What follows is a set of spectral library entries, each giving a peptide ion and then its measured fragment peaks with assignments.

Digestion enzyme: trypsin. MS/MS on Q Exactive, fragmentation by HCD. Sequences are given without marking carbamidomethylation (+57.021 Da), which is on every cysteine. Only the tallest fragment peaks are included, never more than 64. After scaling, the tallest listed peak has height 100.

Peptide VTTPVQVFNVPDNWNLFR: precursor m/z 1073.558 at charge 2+
155.081/6; 159.091/23 <W immonium>; 168.065/11; 169.133/11 <int PV-CO>
173.129/6 <a2+>; 175.119/8 <y1+>; 183.113/9 <b2-H2O+>; 183.149/9
185.092/7; 185.165/11; 186.076/7; 188.071/6
197.128/13 <int PV>; 200.140/6 <int VQ-CO>; 201.123/9 <b2+>; 204.087/34
211.145/12; 212.103/6; 213.159/7; 214.154/6
215.139/6; 228.134/11 <int VQ>; 229.118/7; 233.129/8
254.151/7; 261.123/7; 280.167/8 <int TPV-H2O>; 283.141/8
284.162/6 <b3-H2O+>; 298.176/8 <int TPV>; 325.187/30 <int PVQ>; 366.138/6
383.113/9; 424.258/13 <int PVQV>; 543.272/13; 585.305/7
608.337/6 <b6-H2O+>; 685.373/6; 777.387/9; 784.438/8
849.440/18 <y6+>; 891.424/8; 950.443/10; 964.477/9 <y7+>
1043.495/9 <y8-H2O+>; 1061.517/100 <y8+>; 1143.547/7 <y9-NH3+>; 1160.589/15 <y9+>
1252.598/6; 1256.621/7 <y10-H2O+>; 1265.605/7; 1274.636/24 <y10+>
1275.620/19; 1404.667/6 <y11-NH3+>; 1412.704/17; 1421.702/52 <y11+>
1520.759/24 <y12+>; 1525.790/9; 1526.790/14; 1631.803/9 <y13-NH3+>
1648.793/13; 1649.840/13; 1844.904/10; 1845.945/8
Confidence: secure

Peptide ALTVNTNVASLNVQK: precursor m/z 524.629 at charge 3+
120.081/39; 129.103/17 <y1-H2O+>; 130.087/11 <y1-NH3+>; 133.086/10
136.076/12; 141.103/12; 147.113/19 <y1+>; 157.134/77 <a2+>
166.054/8; 166.087/11; 169.098/14; 169.134/28
173.129/55 <int TV-CO>; 185.129/37 <b2+>; 185.165/53; 186.124/14 <int VN-CO>
197.129/17; 201.124/40 <int TV>; 213.160/21; 214.119/16 <int VN>
216.099/27 <int NT>; 228.135/15 <int LN>; 240.135/8; 248.162/15
252.135/17; 257.162/16 <y2-H2O+>; 258.146/25 <y2-NH3+>; 268.166/17 <b3-H2O+>
270.146/19; 275.172/28 <y2+>; 286.177/10 <b3+>; 315.167/30 <int TVN>
330.142/8 <int NTN>; 342.265/19; 347.229/8; 351.206/8
367.237/13 <b4-H2O+>; 374.241/18 <y3+>; 414.238/9 <int SLNV>; 429.209/8 <int VNTN>
448.273/13; 456.173/10; 466.272/10; 471.260/10 <y4-NH3+>
485.277/10; 488.285/36 <y4+>; 573.336/9; 582.334/13
595.348/38; 601.370/21 <y5+>; 677.362/10; 679.343/11
688.401/100 <y6+>; 694.414/18; 696.369/23 <b7-H2O+>; 714.373/9
741.427/9 <y7-H2O+>; 742.417/10 <y7-NH3+>; 759.439/95 <y7+>; 795.461/33
858.508/15 <y8+>; 972.548/8 <y9+>; 995.575/10; 1163.671/8
Confidence: secure

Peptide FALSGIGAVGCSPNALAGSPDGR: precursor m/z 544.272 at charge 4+
150.058/7; 157.133/5; 159.091/3; 171.113/4
173.128/8; 175.120/3 <y1+>; 177.099/3; 183.149/3
185.128/9; 185.165/3; 187.108/3; 191.118/5 <a2+>
197.128/3; 200.139/5; 201.123/17; 205.097/4
207.065/4; 212.103/8; 215.139/3; 219.113/6 <b2+>
222.614/4 <y4++>; 228.134/9 <int GIG>; 229.118/19; 229.152/3
232.140/19 <y2+>; 245.186/4; 263.142/3; 283.141/7 <int PNA>
284.197/4; 300.156/17; 314.208/5; 316.224/3
318.182/5; 341.219/3 <int IGAV>; 342.203/12; 351.087/6
351.143/4; 370.171/3 <int SPNA>; 383.112/100; 411.108/24
413.238/7; 427.189/3; 429.117/4; 444.221/13 <y4+>
476.253/4 <b5+>; 478.195/3; 527.766/4 <y11++>; 531.252/5 <y5+>
586.299/5; 587.225/4; 588.274/34 <y6+>; 604.308/3
615.393/4; 628.347/3 <b7-H2O+>; 641.301/4 <y7-H2O+>; 646.359/5 <b7+>
659.311/39 <y7+>; 699.386/6 <b8-H2O+>; 717.394/7 <b8+>; 772.395/10 <y8+>
807.331/4; 843.432/5 <y9+>; 890.482/5; 1054.526/6 <y11+>
Confidence: secure

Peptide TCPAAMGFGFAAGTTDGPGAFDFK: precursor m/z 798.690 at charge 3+
169.097/19 <int PA>; 177.102/10 <int GF-CO>; 183.149/9; 201.123/13
205.098/10 <int GF>; 207.065/14; 211.144/9; 212.103/9 <int GPG>
226.118/10 <int PGA>; 227.048/19; 228.134/9; 229.118/10
234.090/21 <a2+>; 240.134/33 <int PAA>; 261.160/10; 262.086/62 <b2+>
272.176/10; 276.134/10 <int GFA>; 292.130/10; 294.181/50 <y2+>
305.082/10; 307.096/18; 315.135/9; 325.108/57
337.108/42; 371.174/11 <int PAAM>; 383.112/11; 409.209/23 <y3+>
447.185/18; 452.220/24; 488.211/19 <int PGAFD>; 501.211/11 <b5+>
545.235/14; 547.273/9; 556.279/33 <y4+>; 575.275/14
601.263/14; 627.316/10 <y5+>; 632.266/17; 635.322/9
636.323/37; 684.332/13 <y6+>; 689.272/18 <b7+>; 779.356/16
780.359/18; 781.388/44 <y7+>; 838.410/100 <y8+>; 850.386/17
851.402/10; 875.351/18 <b9-H2O+>; 893.363/43 <b9+>; 921.422/10
953.436/44 <y9+>; 1040.431/9 <b10+>; 1054.484/26 <y10+>; 1155.531/18 <y11+>
1192.568/11; 1194.547/20 <y12-H2O+>; 1212.554/38 <y12+>; 1214.574/12
1265.582/15 <y13-H2O+>; 1283.582/20 <y13+>; 1336.612/13 <y14-H2O+>; 1355.634/10
Confidence: secure